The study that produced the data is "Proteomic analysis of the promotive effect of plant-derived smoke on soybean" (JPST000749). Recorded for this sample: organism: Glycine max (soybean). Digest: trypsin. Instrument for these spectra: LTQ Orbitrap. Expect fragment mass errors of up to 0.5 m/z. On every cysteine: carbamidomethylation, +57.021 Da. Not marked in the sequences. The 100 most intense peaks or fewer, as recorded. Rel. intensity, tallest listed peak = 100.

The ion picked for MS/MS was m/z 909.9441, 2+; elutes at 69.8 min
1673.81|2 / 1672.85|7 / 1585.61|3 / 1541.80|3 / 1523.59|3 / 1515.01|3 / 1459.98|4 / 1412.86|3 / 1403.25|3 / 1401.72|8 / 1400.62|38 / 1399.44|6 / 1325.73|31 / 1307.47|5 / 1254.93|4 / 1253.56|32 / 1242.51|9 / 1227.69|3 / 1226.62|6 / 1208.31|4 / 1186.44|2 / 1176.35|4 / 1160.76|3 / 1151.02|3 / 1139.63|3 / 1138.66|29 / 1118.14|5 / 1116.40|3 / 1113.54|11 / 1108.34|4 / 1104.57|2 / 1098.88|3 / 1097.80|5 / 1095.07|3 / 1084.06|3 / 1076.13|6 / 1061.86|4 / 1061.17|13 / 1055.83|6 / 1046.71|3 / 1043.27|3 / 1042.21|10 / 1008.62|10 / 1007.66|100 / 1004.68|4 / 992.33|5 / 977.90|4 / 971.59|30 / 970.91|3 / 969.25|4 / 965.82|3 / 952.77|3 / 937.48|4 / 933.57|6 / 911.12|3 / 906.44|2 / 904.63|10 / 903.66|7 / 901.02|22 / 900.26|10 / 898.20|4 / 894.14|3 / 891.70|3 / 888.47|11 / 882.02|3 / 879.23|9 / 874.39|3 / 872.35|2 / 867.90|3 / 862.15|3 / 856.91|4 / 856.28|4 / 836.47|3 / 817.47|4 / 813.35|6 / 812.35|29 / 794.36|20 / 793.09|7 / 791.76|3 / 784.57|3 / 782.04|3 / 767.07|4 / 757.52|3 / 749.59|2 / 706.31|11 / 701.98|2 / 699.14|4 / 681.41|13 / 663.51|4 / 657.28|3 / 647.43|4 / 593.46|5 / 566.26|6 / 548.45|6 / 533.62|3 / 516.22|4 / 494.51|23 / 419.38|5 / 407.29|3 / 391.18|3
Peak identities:
- y3, 407.29
- b4, 419.38
- y4, 494.51
- b5-H2O, 548.45
- b5, 566.26
- y5, 593.46
- b6-H2O, 663.51
- b6, 681.41
- y6, 706.31
- b7-H2O, 794.36
- b7, 812.35
- b7 M+1, 813.35
- parent-H2O^2, 901.02
- y9, 1007.66
- y9 M+1, 1008.62
- b10, 1113.54
- y10, 1138.66
- y10 M+1, 1139.63
- b11, 1226.62
- b11 M+1, 1227.69
- y11, 1253.56
- b12, 1325.73
- y12, 1400.62
- y12 M+1, 1401.72
- b13, 1412.86
- b14, 1541.80
- b15, 1672.85
- b15 M+1, 1673.81
Candidate peptides:
1. FSALFDMPGFLVSEMK [very high, 99%]
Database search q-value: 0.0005
Neutral mass: 1817.874 Da